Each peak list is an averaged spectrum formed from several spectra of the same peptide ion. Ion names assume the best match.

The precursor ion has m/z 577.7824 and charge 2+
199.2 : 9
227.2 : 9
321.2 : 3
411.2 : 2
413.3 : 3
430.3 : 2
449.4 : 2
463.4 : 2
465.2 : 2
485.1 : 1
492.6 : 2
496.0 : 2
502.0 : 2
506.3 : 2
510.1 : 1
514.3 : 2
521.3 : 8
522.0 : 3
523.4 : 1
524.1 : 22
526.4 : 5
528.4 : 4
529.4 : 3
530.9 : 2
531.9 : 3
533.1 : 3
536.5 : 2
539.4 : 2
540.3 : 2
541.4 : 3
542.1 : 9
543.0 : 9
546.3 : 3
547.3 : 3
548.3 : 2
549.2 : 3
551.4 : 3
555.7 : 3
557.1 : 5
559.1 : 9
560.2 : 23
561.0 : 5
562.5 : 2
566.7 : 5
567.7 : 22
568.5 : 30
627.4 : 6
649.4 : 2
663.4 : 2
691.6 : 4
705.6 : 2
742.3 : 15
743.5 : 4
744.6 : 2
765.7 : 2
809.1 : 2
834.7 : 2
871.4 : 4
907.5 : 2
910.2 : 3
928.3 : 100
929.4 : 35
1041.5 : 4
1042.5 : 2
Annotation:
- y3+ +YTK, 411.2
- y4+ +E, 540.3
- y5+ +S, 627.4
- y6+ +D, 742.3
- y7+ +E, 871.4
- y8+ +G, 928.3
- y9+ +L, 1041.5
- y9++, 521.3
- b2+ +LL, 227.2
- b4+ +GE, 413.3
- b5+ +D, 528.4
- b8+ +SEY, 907.5
- a2+, 199.2
- precursor-H2O++, 568.5
- y8+ iso1, 929.4
- y9+ iso1, 1042.5
Peptide: LLGEDSEYTK
Probability correct: 0.99
Other candidates: n/a
PTMs: none
Formula: C50H79N11O20
Monoisotopic mass: 1153.5503 Da
Bond coverage: 8 of 9
Species: Schizosaccharomyces pombe
Order taken from the database: T9-K10

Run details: organism=Schizosaccharomyces pombe. The experiment used CID for fragmentation. Fragment masses are of low resolution, good to about 0.5 m/z.